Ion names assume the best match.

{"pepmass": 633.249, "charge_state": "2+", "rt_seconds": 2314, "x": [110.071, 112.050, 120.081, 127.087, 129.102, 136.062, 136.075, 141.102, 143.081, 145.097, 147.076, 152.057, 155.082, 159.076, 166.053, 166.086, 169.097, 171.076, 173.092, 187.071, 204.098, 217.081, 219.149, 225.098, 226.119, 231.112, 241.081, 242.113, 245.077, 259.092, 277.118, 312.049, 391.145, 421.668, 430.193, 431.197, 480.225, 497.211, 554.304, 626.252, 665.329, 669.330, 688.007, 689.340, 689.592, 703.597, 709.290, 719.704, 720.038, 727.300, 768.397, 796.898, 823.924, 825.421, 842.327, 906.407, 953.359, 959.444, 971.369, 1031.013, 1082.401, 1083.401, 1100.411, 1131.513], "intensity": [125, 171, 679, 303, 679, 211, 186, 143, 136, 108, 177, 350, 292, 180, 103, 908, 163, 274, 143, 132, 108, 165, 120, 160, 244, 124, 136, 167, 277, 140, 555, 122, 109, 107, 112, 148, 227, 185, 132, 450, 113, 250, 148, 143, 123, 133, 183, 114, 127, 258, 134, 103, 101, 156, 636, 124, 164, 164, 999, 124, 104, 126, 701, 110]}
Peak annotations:
* 166.09 = y1
* 225.10 = b2
* 497.21 = b5
* 626.25 = b6
* 727.30 = b7
* 842.33 = b8
* 421.67 = b8 2+
* 971.37 = b9
* 1100.41 = b10
* 277.12 = y2-H2O
* 709.29 = b7-H2O
* 953.36 = b9-H2O
* 1082.40 = b10-H2O
* 217.08 = int. TD
* 241.08 = int. EE-H2O
* 245.08 = int. DE
* 259.09 = int. EE
* 110.07 = Imm-H
* 120.08 = Imm-F
* 1083.40 = b10-H2O isotope
Sequence: SHGSQETDEEF
Confidence in the match: 99%
Next best: none in contention
Mods: none
Molecular formula: C51H72N14O24
Calculated monoisotopic mass: 1264.4844 Da
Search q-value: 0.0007
Neutral mass: 1264.483 Da
Stretches of unproven order: S1-H2, G3-Q5

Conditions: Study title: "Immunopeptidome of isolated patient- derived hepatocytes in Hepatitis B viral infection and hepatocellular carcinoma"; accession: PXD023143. Sample from Homo sapiens. Conditions of this sample: extract: HLA-I bound peptides (immunoprecipitation). Data were acquired on peptides that had not been treated with a protease. Instrument used: Orbitrap Fusion Lumos. Fragmentation used: HCD.